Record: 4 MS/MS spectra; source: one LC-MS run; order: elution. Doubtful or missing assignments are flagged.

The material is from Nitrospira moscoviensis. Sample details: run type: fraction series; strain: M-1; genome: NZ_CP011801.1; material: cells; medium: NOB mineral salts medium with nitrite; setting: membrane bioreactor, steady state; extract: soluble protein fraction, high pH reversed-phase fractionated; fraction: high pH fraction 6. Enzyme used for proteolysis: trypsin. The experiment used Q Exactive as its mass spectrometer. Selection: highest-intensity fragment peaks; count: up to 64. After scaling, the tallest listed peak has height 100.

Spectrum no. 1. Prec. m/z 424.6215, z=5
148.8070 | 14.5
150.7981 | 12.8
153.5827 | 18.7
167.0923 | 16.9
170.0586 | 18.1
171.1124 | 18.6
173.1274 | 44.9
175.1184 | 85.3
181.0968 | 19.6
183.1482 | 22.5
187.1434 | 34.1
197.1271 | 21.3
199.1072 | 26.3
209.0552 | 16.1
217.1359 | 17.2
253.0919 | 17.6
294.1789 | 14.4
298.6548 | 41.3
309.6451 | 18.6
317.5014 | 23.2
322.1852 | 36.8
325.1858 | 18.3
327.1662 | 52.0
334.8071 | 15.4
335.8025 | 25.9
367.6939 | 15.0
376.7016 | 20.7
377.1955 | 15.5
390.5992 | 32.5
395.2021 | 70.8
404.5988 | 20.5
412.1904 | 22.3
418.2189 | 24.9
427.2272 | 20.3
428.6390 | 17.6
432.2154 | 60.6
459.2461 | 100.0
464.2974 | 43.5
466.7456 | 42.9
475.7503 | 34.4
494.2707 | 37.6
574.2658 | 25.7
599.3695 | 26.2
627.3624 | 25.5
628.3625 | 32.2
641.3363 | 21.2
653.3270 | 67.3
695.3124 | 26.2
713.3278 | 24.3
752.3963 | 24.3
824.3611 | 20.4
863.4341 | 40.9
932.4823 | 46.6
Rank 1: LTQPLDHYSIPTVGHHFR picked at isotope +1
Match probability: 0.90
Explained intensity: 54%
Bond coverage: 8 of 17
Ion assignments:
148.8070 | 14.5 (unknown)
150.7981 | 12.8 (unknown)
153.5827 | 18.7 (unknown)
167.0923 | 16.9 (unknown)
170.0586 | 18.1 (unknown)
171.1124 | 18.6 (internal PT-CO)
173.1274 | 44.9 (unknown)
175.1184 | 85.3 (y1)
181.0968 | 19.6 (internal PT-H2O)
183.1482 | 22.5 (unknown)
187.1434 | 34.1 (a2)
197.1271 | 21.3 (b2-H2O)
199.1072 | 26.3 (internal PT)
209.0552 | 16.1 (unknown)
217.1359 | 17.2 (unknown)
253.0919 | 17.6 (internal DH)
294.1789 | 14.4 (unknown)
298.6548 | 41.3 (y4 2+)
309.6451 | 18.6 (unknown)
317.5014 | 23.2 (y8 3+)
322.1852 | 36.8 (y2)
325.1858 | 18.3 (b3-H2O)
327.1662 | 52.0 (y5 2+)
334.8071 | 15.4 (unknown)
335.8025 | 25.9 (unknown)
367.6939 | 15.0 (unknown)
376.7016 | 20.7 (y6 2+)
377.1955 | 15.5 (unknown)
390.5992 | 32.5 (unknown)
395.2021 | 70.8 (internal TVGH)
404.5988 | 20.5 (unknown)
412.1904 | 22.3 (unknown)
418.2189 | 24.9 (y7-H2O 2+)
427.2272 | 20.3 (y7 2+)
428.6390 | 17.6 (unknown)
432.2154 | 60.6 (unknown)
459.2461 | 100.0 (y3)
464.2974 | 43.5 (unknown)
466.7456 | 42.9 (y8-H2O 2+)
475.7503 | 34.4 (y8 2+)
494.2707 | 37.6 (unknown)
574.2658 | 25.7 (unknown)
599.3695 | 26.2 (unknown)
627.3624 | 25.5 (unknown)
628.3625 | 32.2 (unknown)
641.3363 | 21.2 (unknown)
653.3270 | 67.3 (y5)
695.3124 | 26.2 (unknown)
713.3278 | 24.3 (internal PLDHYS)
752.3963 | 24.3 (y6)
824.3611 | 20.4 (unknown)
863.4341 | 40.9 (unknown)
932.4823 | 46.6 (y8-H2O)

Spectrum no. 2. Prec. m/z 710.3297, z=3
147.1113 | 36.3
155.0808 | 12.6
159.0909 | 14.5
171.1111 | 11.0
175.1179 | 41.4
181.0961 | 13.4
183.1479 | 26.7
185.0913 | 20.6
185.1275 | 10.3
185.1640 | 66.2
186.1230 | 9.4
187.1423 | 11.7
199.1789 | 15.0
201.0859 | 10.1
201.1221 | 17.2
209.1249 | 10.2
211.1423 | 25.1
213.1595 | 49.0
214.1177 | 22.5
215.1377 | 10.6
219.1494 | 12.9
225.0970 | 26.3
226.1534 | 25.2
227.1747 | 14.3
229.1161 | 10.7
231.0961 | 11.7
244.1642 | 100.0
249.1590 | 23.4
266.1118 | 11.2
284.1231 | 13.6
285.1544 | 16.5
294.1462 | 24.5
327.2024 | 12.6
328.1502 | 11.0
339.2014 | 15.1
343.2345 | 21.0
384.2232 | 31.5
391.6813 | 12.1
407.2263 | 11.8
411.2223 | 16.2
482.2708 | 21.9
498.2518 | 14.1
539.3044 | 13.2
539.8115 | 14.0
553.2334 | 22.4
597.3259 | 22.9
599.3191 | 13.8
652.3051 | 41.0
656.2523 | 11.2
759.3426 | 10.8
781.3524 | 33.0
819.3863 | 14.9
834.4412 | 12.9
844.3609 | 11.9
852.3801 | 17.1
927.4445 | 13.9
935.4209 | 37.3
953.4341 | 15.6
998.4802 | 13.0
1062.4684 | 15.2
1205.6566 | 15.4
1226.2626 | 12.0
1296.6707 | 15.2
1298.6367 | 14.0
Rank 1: HSEQAVEATIAFC(+57.02)NYIM(+15.99)K picked at isotope +1
Match probability: 0.99
Explained intensity: 24%
Bond coverage: 11 of 17
Ion assignments:
147.1113 | 36.3 (y1)
155.0808 | 12.6 (unknown)
159.0909 | 14.5 (unknown)
171.1111 | 11.0 (unknown)
175.1179 | 41.4 (unknown)
181.0961 | 13.4 (unknown)
183.1479 | 26.7 (unknown)
185.0913 | 20.6 (unknown)
185.1275 | 10.3 (unknown)
185.1640 | 66.2 (unknown)
186.1230 | 9.4 (unknown)
187.1423 | 11.7 (unknown)
199.1789 | 15.0 (unknown)
201.0859 | 10.1 (unknown)
201.1221 | 17.2 (unknown)
209.1249 | 10.2 (unknown)
211.1423 | 25.1 (unknown)
213.1595 | 49.0 (unknown)
214.1177 | 22.5 (unknown)
215.1377 | 10.6 (unknown)
219.1494 | 12.9 (unknown)
225.0970 | 26.3 (b2)
226.1534 | 25.2 (unknown)
227.1747 | 14.3 (unknown)
229.1161 | 10.7 (unknown)
231.0961 | 11.7 (unknown)
244.1642 | 100.0 (unknown)
249.1590 | 23.4 (unknown)
266.1118 | 11.2 (unknown)
284.1231 | 13.6 (unknown)
285.1544 | 16.5 (unknown)
294.1462 | 24.5 (y2)
327.2024 | 12.6 (unknown)
328.1502 | 11.0 (unknown)
339.2014 | 15.1 (unknown)
343.2345 | 21.0 (y3-CH4SO)
384.2232 | 31.5 (unknown)
391.6813 | 12.1 (unknown)
407.2263 | 11.8 (y3)
411.2223 | 16.2 (unknown)
482.2708 | 21.9 (unknown)
498.2518 | 14.1 (unknown)
539.3044 | 13.2 (unknown)
539.8115 | 14.0 (unknown)
553.2334 | 22.4 (b5)
597.3259 | 22.9 (unknown)
599.3191 | 13.8 (unknown)
652.3051 | 41.0 (b6)
656.2523 | 11.2 (unknown)
759.3426 | 10.8 (unknown)
781.3524 | 33.0 (b7)
819.3863 | 14.9 (unknown)
834.4412 | 12.9 (unknown)
844.3609 | 11.9 (y6)
852.3801 | 17.1 (b8)
927.4445 | 13.9 (unknown)
935.4209 | 37.3 (b9-H2O)
953.4341 | 15.6 (b9)
998.4802 | 13.0 (unknown)
1062.4684 | 15.2 (y8)
1205.6566 | 15.4 (unknown)
1226.2626 | 12.0 (unknown)
1296.6707 | 15.2 (unknown)
1298.6367 | 14.0 (unknown)

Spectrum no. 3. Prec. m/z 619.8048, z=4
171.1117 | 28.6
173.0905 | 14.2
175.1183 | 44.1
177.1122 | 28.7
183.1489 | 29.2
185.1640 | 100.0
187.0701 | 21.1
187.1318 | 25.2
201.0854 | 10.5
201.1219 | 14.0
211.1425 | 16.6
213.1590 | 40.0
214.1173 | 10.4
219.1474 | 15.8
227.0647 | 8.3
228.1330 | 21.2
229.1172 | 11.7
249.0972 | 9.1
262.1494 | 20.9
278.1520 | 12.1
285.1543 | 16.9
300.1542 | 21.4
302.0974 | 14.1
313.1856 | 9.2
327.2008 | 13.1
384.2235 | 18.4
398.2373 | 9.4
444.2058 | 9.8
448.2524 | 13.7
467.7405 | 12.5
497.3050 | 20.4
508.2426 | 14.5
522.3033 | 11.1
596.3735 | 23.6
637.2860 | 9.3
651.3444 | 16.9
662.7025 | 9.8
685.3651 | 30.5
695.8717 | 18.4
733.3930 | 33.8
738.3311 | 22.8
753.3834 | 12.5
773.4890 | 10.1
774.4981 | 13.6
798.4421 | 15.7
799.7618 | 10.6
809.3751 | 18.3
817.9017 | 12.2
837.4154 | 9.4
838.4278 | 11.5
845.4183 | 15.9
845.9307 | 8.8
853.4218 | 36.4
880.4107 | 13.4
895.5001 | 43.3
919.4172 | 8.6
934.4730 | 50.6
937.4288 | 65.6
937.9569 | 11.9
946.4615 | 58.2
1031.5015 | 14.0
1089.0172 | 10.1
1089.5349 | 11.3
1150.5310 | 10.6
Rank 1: IGEDGLWAEDRW(+15.99)HPLYYAIR
Match probability: 0.70
Other candidates: another sequence or form, 0.30
Ion assignments:
171.1117 | 28.6 (b2)
173.0905 | 14.2 (unknown)
175.1183 | 44.1 (y1)
177.1122 | 28.7 (unknown)
183.1489 | 29.2 (unknown)
185.1640 | 100.0 (unknown)
187.0701 | 21.1 (unknown)
187.1318 | 25.2 (unknown)
201.0854 | 10.5 (unknown)
201.1219 | 14.0 (unknown)
211.1425 | 16.6 (unknown)
213.1590 | 40.0 (unknown)
214.1173 | 10.4 (unknown)
219.1474 | 15.8 (unknown)
227.0647 | 8.3 (unknown)
228.1330 | 21.2 (unknown)
229.1172 | 11.7 (unknown)
249.0972 | 9.1 (unknown)
262.1494 | 20.9 (unknown)
278.1520 | 12.1 (unknown)
285.1543 | 16.9 (unknown)
300.1542 | 21.4 (b3)
302.0974 | 14.1 (internal GED)
313.1856 | 9.2 (unknown)
327.2008 | 13.1 (unknown)
384.2235 | 18.4 (unknown)
398.2373 | 9.4 (unknown)
444.2058 | 9.8 (unknown)
448.2524 | 13.7 (y7 2+)
467.7405 | 12.5 (unknown)
497.3050 | 20.4 (unknown)
508.2426 | 14.5 (unknown)
522.3033 | 11.1 (y4)
596.3735 | 23.6 (unknown)
637.2860 | 9.3 (unknown)
651.3444 | 16.9 (unknown)
662.7025 | 9.8 (unknown)
685.3651 | 30.5 (y5)
695.8717 | 18.4 (y10 2+)
733.3930 | 33.8 (unknown)
738.3311 | 22.8 (unknown)
753.3834 | 12.5 (y11 2+)
773.4890 | 10.1 (unknown)
774.4981 | 13.6 (unknown)
798.4421 | 15.7 (y6)
799.7618 | 10.6 (unknown)
809.3751 | 18.3 (unknown)
817.9017 | 12.2 (y12 2+)
837.4154 | 9.4 (unknown)
838.4278 | 11.5 (unknown)
845.4183 | 15.9 (unknown)
845.9307 | 8.8 (unknown)
853.4218 | 36.4 (y13 2+)
880.4107 | 13.4 (unknown)
895.5001 | 43.3 (y7)
919.4172 | 8.6 (unknown)
934.4730 | 50.6 (unknown)
937.4288 | 65.6 (unknown)
937.9569 | 11.9 (y14-NH3 2+)
946.4615 | 58.2 (y14 2+)
1031.5015 | 14.0 (y16 2+)
1089.0172 | 10.1 (y17 2+)
1089.5349 | 11.3 (unknown)
1150.5310 | 10.6 (unknown)

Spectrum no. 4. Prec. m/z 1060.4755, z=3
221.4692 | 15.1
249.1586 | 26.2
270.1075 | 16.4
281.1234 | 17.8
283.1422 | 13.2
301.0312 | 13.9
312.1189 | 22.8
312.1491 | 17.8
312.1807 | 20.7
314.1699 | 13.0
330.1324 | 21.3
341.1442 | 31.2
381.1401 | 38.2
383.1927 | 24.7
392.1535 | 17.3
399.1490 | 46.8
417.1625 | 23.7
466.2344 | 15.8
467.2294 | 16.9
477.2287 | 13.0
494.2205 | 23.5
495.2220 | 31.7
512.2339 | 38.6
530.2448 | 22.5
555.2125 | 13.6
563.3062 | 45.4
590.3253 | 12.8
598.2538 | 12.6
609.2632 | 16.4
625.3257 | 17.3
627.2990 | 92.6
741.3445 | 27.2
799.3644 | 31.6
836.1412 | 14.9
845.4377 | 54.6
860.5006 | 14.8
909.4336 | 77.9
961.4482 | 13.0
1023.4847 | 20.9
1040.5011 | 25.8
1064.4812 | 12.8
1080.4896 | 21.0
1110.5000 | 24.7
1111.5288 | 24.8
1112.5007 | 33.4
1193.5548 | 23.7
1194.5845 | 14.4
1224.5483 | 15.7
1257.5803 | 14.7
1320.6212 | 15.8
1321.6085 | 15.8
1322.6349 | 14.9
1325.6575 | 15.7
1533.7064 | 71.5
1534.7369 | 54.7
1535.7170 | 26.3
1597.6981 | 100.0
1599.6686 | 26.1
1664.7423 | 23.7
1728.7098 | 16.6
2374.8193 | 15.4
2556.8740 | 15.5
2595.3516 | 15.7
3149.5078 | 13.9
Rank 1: EAESILAQNPSYFMPDQFSNPANPAM(+15.99)HR picked at isotope +1
Match probability: 0.35
Other candidates: EAESILAQN(+0.98)PSYFMPDQFSNPANPAM(+15.99)HR, 0.35; EAESILAQ(+0.98)NPSYFMPDQFSNPANPAM(+15.99)HR, 0.10; another sequence or form, 0.20
The extra dalton could be deamidation or an isotope peak.
Ion assignments (first sequence):
221.4692 | 15.1 (unknown)
249.1586 | 26.2 (unknown)
270.1075 | 16.4 (unknown)
281.1234 | 17.8 (unknown)
283.1422 | 13.2 (internal NPA)
301.0312 | 13.9 (unknown)
312.1189 | 22.8 (b3-H2O)
312.1491 | 17.8 (unknown)
312.1807 | 20.7 (y2)
314.1699 | 13.0 (unknown)
330.1324 | 21.3 (b3)
341.1442 | 31.2 (internal PDQ)
381.1401 | 38.2 (unknown)
383.1927 | 24.7 (unknown)
392.1535 | 17.3 (unknown)
399.1490 | 46.8 (b4-H2O)
417.1625 | 23.7 (b4)
466.2344 | 15.8 (unknown)
467.2294 | 16.9 (unknown)
477.2287 | 13.0 (unknown)
494.2205 | 23.5 (unknown)
495.2220 | 31.7 (internal PSYF)
512.2339 | 38.6 (y9 2+)
530.2448 | 22.5 (b5)
555.2125 | 13.6 (unknown)
563.3062 | 45.4 (y5-CH4SO)
590.3253 | 12.8 (unknown)
598.2538 | 12.6 (unknown)
609.2632 | 16.4 (unknown)
625.3257 | 17.3 (b6-H2O)
627.2990 | 92.6 (y5)
741.3445 | 27.2 (y6)
799.3644 | 31.6 (y14 2+)
836.1412 | 14.9 (unknown)
845.4377 | 54.6 (y8-CH4SO)
860.5006 | 14.8 (unknown)
909.4336 | 77.9 (y8)
961.4482 | 13.0 (unknown)
1023.4847 | 20.9 (y9)
1040.5011 | 25.8 (unknown)
1064.4812 | 12.8 (unknown)
1080.4896 | 21.0 (unknown)
1110.5000 | 24.7 (y10)
1111.5288 | 24.8 (unknown)
1112.5007 | 33.4 (unknown)
1193.5548 | 23.7 (unknown)
1194.5845 | 14.4 (unknown)
1224.5483 | 15.7 (y21-NH3 2+)
1257.5803 | 14.7 (y11)
1320.6212 | 15.8 (unknown)
1321.6085 | 15.8 (unknown)
1322.6349 | 14.9 (unknown)
1325.6575 | 15.7 (unknown)
1533.7064 | 71.5 (unknown)
1534.7369 | 54.7 (unknown)
1535.7170 | 26.3 (unknown)
1597.6981 | 100.0 (y14)
1599.6686 | 26.1 (unknown)
1664.7423 | 23.7 (unknown)
1728.7098 | 16.6 (unknown)
2374.8193 | 15.4 (unknown)
2556.8740 | 15.5 (unknown)
2595.3516 | 15.7 (unknown)
3149.5078 | 13.9 (unknown)